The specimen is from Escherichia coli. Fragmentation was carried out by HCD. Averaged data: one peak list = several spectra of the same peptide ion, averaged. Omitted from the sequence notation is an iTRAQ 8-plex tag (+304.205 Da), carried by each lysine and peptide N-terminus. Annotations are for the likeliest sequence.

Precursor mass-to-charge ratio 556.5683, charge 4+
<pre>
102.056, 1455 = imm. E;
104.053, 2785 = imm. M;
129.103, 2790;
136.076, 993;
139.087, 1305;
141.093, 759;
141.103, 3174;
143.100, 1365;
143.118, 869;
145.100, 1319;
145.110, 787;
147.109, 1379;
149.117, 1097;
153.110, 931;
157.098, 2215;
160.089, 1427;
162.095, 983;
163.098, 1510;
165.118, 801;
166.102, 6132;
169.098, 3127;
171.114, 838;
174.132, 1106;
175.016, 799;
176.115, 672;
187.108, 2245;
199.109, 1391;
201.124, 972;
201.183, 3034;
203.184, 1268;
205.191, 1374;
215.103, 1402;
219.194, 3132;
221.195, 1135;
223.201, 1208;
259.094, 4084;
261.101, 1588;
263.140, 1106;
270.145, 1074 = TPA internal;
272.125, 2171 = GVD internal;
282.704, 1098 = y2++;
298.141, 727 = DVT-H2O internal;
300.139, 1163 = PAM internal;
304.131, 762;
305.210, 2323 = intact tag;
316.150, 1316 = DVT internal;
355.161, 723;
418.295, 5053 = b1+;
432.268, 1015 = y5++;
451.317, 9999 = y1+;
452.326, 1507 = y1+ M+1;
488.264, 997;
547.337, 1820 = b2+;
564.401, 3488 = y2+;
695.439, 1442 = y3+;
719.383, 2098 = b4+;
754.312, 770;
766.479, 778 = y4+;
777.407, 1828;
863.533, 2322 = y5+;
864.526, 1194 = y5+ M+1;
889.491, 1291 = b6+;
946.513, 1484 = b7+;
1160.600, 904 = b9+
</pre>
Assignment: IEGDGIGVDVTPAMLK (very high)
Organism: Escherichia coli